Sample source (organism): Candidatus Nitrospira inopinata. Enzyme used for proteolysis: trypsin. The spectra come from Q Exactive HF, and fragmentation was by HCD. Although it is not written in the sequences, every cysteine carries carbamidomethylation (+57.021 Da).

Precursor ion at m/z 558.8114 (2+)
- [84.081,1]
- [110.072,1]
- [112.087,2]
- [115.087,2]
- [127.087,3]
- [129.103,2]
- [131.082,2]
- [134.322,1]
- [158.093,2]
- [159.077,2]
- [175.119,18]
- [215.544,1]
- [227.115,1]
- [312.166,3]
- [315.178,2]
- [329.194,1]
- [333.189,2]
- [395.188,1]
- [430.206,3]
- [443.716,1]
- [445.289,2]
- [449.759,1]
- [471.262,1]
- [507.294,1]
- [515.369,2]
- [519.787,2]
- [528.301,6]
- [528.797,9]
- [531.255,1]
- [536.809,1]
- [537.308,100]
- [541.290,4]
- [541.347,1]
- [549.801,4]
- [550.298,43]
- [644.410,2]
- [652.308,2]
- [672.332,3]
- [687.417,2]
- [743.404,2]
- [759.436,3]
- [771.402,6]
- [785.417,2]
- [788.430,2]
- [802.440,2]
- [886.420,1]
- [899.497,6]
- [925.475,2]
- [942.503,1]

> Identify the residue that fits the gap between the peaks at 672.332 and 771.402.
It works out to 99.070, which fits valine (V) (residue mass 99.068).

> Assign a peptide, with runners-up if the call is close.
1. ASRDEIVK(+43.01)R: 90%

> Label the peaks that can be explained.
112.09 -> immonium R-NH3; 131.08 -> a2; 158.09 -> y1-NH3; 159.08 -> b2; 175.12 -> y1; 315.18 -> b3; 329.19 -> y2-NH3; 430.21 -> b4; 445.29 -> y3; 471.26 -> y7-NH3++; 541.35 -> y4-NH3; 549.80 -> precursor-H2O++; 550.30 -> precursor-NH3++; 672.33 -> b6; 687.42 -> y5; 743.40 -> a7; 771.40 -> b7; 785.42 -> y6-NH3; 802.44 -> y6; 925.48 -> b8-NH3; 942.50 -> b8

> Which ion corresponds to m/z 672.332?
At m/z 672.332 the ion is b6, which denotes the first 6 residues (ASRDEI), charge 1+.

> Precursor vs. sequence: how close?
We calculate m/z 558.8096, so the error is +3.2 ppm.

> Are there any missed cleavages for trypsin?
1: after R3.